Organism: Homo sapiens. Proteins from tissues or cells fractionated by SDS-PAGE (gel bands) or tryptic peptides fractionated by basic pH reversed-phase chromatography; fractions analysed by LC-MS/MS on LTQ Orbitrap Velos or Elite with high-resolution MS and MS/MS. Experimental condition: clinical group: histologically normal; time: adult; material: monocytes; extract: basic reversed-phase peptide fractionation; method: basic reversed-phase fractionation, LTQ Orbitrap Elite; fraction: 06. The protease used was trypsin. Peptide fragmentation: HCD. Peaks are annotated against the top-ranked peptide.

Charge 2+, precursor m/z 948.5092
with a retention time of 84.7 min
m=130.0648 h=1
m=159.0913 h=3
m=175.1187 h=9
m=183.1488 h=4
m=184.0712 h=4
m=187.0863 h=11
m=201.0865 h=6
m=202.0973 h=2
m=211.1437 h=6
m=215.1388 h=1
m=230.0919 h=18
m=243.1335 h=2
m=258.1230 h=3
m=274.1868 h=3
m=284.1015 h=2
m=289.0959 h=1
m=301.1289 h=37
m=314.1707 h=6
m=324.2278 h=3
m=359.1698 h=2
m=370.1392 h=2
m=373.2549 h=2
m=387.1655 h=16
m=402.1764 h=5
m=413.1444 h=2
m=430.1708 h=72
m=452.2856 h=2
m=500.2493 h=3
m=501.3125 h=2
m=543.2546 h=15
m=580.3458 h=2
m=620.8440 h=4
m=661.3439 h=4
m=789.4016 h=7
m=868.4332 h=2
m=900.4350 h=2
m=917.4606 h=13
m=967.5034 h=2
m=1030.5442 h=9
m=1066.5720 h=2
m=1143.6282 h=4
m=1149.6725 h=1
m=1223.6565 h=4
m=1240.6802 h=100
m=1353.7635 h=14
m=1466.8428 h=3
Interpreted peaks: 159.0913 imm W | 175.1187 y1 | 183.1488 LP-CO internal | 201.0865 AE internal | 202.0973 a1 | 211.1437 LP internal | 215.1388 EL-CO internal | 230.0919 b1 | 243.1335 EL internal | 274.1868 y2 | 289.0959 QC[+57.0215] internal | 301.1289 b2 | 314.1707 AEL internal | 324.2278 LLP internal | 373.2549 y3 | 402.1764 a3 | 430.1708 b3 | 452.2856 PLLQ internal | 501.3125 y4 | 543.2546 b4 | 580.3458 PLLQQ internal | 620.8440 y10^2 | 661.3439 y5 | 789.4016 y6 | 900.4350 y7-NH3 | 917.4606 y7 | 1030.5442 y8 | 1143.6282 y9 | 1223.6565 y10-NH3 | 1240.6802 y10 | 1353.7635 y11 | 1466.8428 y12
Peptide: [+43.0058]-WAELLPLLQQC[+57.0215]QVVR
Est. probability: 99%
Other contenders: none found
Mods: carbamylation on the N-terminus and carbamidomethylation on C11
Molecular formula: C85H138N24O23S
Mass error: -2.6 ppm
Backbone bonds with an ion: 14 of 14
Observed mass: 1895.004 Da
Order not fixed by the main ion series: none